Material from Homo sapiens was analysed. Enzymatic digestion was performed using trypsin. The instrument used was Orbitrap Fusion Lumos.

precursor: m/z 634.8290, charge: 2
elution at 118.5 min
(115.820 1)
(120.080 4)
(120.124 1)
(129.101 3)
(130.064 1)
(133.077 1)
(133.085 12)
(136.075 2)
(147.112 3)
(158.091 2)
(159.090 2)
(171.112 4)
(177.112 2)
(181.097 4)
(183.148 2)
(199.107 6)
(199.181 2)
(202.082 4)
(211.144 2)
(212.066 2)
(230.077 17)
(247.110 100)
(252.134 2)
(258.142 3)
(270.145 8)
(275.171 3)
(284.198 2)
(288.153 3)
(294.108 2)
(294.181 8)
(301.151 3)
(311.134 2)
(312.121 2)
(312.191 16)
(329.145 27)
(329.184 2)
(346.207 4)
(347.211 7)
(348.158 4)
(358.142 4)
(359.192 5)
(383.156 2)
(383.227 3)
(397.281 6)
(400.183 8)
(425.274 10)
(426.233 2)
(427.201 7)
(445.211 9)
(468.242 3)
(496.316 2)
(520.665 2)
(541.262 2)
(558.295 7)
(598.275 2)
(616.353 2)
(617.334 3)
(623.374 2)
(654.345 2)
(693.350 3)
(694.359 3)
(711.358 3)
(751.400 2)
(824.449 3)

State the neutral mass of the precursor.
With 1.00728 as the proton mass, (m/z − 1.00728) × 2 = 1267.643 Da.

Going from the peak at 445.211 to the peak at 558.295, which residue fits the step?
Difference 113.084, in line with leucine or isoleucine (L/I) (residue mass 113.084).

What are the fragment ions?
y(2) 247.110, y(3) 348.158, y(4) 445.211, y(5) 558.295, b(2) 230.077, b(3) 329.145, b(4) 400.183, b(8) 824.449, y(4)-H2O 427.201, b(2)-H2O 212.066, b(3)-H2O 311.134, b(3)-NH3 312.121, b(4)-NH3 383.156, b(7)-H2O 693.350, a(2) 202.082, a(3) 301.151, internal VA 171.112, internal PT-H2O 181.097, internal IP-CO 183.148, internal PT 199.107, internal IP 211.144, internal APT-H2O 252.134, internal APT 270.145, internal PTI-H2O 294.181, internal PTI 312.191, internal APTI 383.227, internal PTII 425.274, internal PTIIPT 623.374

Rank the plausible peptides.
NDVAPTIIPTPM (0.99)

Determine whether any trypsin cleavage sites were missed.
No, none.